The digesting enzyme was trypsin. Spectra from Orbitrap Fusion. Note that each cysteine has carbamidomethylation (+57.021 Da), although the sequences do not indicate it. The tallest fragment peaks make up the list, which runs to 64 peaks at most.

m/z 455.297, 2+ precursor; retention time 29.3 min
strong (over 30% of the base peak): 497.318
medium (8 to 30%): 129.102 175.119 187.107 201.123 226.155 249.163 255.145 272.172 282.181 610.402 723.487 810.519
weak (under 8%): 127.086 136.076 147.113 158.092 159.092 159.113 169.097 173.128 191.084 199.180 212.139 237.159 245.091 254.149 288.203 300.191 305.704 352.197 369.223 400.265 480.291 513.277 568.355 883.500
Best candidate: VSLLPKPR
Confidence: confident
PTMs: none
Intensity explained: 82%
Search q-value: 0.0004
Labelled peaks: [(497.32, "y4"), (282.18, "b3-18"), (810.52, "y7"), (610.40, "y5"), (723.49, "y6"), (272.17, "y2"), (255.15, "y2-17"), (187.11, "b2"), (226.16, "int PK"), (175.12, "y1"), (249.16, "y4^2+"), (201.12, "int SL"), (159.11, "a2"), (173.13, "int SL-28"), (480.29, "y4-17"), (400.27, "y3"), (300.19, "b3"), (169.10, "b2-18"), (305.70, "y5^2+"), (158.09, "y1-17")]